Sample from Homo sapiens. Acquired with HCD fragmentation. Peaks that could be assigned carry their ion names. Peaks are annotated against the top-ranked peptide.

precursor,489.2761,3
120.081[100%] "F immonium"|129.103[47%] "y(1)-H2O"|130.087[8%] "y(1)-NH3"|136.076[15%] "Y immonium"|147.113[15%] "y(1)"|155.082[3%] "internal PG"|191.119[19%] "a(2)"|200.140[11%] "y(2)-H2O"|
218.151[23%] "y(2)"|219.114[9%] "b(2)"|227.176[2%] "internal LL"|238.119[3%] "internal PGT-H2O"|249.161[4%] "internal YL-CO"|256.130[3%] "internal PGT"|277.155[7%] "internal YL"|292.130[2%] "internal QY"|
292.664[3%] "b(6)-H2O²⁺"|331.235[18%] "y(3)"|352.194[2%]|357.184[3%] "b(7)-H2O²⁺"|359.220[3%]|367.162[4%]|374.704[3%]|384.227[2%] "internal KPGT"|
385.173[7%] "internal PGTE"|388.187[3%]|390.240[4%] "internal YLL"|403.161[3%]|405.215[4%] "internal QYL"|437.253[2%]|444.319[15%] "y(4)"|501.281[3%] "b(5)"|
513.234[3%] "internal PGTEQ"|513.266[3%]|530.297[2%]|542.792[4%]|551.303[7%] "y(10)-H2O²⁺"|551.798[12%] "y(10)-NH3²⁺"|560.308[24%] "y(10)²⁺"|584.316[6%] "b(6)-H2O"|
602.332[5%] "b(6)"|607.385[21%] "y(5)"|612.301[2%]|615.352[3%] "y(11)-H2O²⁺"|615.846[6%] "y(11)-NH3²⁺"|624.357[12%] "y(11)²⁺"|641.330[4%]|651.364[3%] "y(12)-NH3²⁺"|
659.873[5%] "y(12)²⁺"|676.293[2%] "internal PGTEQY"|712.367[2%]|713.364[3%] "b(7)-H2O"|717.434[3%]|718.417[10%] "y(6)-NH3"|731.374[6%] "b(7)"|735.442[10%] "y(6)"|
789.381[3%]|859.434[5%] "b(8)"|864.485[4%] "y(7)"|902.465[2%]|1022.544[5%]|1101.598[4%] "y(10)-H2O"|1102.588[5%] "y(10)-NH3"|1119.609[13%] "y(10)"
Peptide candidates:
1) FAKPGTEQYLLAK [high, 99%]
Mods: none | Error: +6.0 ppm | Cleavages seen: 11 of 12 | From protein: Sorting nexin-9 (SNX9, Q9Y5X1) | Precursor neutral mass: 1464.806 Da | Order taken from the database: P4-G5